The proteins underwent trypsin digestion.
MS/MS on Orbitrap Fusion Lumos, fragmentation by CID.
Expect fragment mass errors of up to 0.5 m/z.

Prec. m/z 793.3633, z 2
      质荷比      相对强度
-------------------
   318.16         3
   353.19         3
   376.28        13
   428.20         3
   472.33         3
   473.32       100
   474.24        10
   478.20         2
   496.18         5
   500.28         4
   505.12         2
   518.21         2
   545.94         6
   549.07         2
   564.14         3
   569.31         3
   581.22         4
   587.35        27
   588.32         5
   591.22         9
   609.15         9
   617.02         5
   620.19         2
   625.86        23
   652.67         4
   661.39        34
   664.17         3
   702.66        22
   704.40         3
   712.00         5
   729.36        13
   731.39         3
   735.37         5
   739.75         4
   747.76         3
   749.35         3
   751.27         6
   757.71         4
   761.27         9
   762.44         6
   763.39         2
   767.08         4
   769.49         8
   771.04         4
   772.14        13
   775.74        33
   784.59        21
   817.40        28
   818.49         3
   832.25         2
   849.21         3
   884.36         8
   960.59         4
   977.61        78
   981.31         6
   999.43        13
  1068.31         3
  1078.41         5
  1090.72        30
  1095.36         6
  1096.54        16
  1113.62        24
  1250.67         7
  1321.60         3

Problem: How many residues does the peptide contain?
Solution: 11 residues.

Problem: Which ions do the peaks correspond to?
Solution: 318.16 = b3-H2O, 376.28 = y1, 473.32 = y2, 474.24 = y2 isotope, 478.20 = b4-H2O, 496.18 = b4, 545.94 = y7++, 587.35 = y3, 588.32 = y3 isotope, 591.22 = b5-H2O, 609.15 = b5, 625.86 = y8++, 661.39 = y9++, 702.66 = y4, 712.00 = y10++, 751.27 = b6-H2O, 769.49 = b6, 784.59 = p-H2O++, 817.40 = y5, 818.49 = y5 isotope, 884.36 = b7, 960.59 = y6-NH3, 977.61 = y6, 981.31 = b8-H2O, 999.43 = b8, 1090.72 = y7, 1095.36 = b9-H2O, 1096.54 = b9-NH3, 1113.62 = b9, 1250.67 = y8, 1321.60 = y9

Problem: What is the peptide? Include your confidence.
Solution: YTAC(+57.02)LC(+57.02)DDNPK(+229.16)
How sure: 0.99

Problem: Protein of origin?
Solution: Prolactin-inducible protein (PIP, P12273), residues 86 to 96.